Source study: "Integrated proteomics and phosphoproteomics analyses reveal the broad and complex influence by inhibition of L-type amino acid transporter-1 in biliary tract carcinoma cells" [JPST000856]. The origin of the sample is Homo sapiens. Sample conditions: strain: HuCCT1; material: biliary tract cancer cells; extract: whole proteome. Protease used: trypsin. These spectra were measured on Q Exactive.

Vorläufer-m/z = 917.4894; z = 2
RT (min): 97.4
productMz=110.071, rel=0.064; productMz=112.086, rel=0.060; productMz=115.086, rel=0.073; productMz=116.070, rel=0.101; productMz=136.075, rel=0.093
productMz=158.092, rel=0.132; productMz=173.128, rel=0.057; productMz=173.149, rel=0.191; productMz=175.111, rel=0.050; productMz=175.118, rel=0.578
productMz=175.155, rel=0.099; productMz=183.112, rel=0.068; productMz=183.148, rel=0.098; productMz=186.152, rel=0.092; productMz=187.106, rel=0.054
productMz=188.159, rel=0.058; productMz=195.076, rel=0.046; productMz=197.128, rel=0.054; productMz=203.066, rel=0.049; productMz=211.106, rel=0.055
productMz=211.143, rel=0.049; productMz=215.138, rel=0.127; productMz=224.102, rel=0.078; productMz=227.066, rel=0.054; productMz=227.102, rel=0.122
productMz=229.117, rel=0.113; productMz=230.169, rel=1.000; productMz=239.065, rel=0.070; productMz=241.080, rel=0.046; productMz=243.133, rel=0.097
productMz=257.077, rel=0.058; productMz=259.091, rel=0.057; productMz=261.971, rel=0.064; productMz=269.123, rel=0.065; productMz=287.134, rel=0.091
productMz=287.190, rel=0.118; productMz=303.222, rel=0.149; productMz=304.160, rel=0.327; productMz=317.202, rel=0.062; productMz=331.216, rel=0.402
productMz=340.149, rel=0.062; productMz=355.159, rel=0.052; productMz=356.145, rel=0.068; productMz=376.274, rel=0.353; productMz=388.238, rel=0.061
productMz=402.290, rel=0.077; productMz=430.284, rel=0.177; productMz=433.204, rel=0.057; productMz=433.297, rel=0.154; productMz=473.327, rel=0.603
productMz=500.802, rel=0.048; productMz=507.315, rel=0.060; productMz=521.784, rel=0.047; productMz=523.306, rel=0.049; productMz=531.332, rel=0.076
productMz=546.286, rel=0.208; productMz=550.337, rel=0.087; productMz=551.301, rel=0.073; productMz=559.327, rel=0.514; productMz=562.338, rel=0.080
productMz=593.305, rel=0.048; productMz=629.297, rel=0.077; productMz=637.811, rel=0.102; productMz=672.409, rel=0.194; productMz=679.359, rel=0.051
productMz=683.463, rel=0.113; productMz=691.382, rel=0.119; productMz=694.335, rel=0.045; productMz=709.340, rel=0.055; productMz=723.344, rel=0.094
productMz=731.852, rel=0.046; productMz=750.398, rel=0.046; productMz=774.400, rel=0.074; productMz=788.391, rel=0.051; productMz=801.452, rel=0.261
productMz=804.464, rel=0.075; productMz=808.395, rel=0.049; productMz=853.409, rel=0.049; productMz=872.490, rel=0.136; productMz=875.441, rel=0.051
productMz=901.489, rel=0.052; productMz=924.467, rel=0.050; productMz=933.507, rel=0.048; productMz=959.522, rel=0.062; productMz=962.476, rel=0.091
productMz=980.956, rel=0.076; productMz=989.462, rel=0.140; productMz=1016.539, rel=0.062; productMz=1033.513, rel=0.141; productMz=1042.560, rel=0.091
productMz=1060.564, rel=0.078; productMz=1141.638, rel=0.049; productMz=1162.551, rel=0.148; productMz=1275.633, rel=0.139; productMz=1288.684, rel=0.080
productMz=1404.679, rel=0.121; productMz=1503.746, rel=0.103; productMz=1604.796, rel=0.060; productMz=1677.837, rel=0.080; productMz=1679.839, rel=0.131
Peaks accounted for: y1+ 175.118; y2+ 304.160; y3+ 433.204; y4+ 546.286; y6+ 774.400; y7+ 875.441; y8+ 962.476; y9+ 1033.513; y10+ 1162.551; y11+ 1275.633; y12+ 1404.679; y13+ 1503.746; b1+ 331.216; b2+ 430.284; b3+ 559.327; b4+ 672.409; b5+ 801.452; b6+ 872.490; b7+ 959.522; b8+ 1060.564; b10+ 1288.684; y1-NH3+ 158.092; y2-NH3+ 287.134; y12-NH3++ 694.335; b8-H2O+ 1042.560; a1+ 303.222; a2+ 402.290; a3+ 531.332; imm R-NH3 112.086; cleaved tag 230.169
Top hit: (tmt)-TVQ(deam)IEASTVEIEER
How sure: secure, 99%
Mods: a TMT 6/10/11-plex tag on the N-terminus and deamidation on Q3
Formula: C75[13C]4H133N18[15N]O30
Monoisotopic mass: 1832.9570 Da
Mass error: +3.9 ppm
Explained intensity: 49%
Bonds covered: 12 of 13
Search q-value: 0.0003
Protein: Septin-2 (SEPTIN2, Q15019)
Location: 78-91
Protein's organism: Homo sapiens
Precursor neutral mass: 1832.964 Da
Residues whose order the peaks leave open: V9-E10